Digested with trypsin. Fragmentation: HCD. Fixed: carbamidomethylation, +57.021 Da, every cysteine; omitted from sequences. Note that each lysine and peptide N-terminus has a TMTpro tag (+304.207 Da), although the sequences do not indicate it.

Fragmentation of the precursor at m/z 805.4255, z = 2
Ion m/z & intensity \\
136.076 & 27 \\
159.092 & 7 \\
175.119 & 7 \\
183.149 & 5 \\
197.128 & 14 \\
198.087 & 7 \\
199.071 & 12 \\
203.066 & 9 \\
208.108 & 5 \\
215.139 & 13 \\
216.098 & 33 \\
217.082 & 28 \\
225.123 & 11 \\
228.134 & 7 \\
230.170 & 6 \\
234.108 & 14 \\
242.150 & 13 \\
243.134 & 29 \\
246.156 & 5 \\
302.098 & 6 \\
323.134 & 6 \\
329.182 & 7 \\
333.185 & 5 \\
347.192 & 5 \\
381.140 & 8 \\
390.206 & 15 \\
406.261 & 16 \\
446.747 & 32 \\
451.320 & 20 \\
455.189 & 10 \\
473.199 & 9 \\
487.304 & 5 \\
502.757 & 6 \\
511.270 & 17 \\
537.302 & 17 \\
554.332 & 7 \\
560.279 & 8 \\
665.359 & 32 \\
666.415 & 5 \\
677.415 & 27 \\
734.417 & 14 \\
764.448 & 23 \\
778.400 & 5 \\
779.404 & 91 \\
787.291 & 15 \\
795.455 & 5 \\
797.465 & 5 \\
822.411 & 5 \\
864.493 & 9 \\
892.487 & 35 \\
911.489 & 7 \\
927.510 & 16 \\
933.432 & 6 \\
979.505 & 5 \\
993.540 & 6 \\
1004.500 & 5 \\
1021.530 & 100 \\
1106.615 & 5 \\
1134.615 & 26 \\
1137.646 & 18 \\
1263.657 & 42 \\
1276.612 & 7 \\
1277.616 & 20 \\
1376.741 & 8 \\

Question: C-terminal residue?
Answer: S, that is, serine.

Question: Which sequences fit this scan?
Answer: TMQNLEIELQS, 99%

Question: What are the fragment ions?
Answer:
internal LE-CO 215.139
y2-H2O 216.098
y2-NH3 217.082
internal LE-H2O 225.123
internal NL 228.134
y2 234.108
internal LQ 242.150
internal LE 243.134
y3-H2O 329.182
y3 347.192
b1 406.261
b2 537.302
b3 665.359
b4 779.404
a5 864.493
b5 892.487
a6 993.540
b6-NH3 1004.500
b6 1021.530
a7 1106.615
b7 1134.615
b8 1263.657
b9 1376.741

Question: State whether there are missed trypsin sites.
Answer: The peptide contains none.

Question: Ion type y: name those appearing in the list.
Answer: y2 and y3.

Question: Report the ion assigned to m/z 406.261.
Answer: m/z 406.261 is b1: the first residue (T), charge 1+.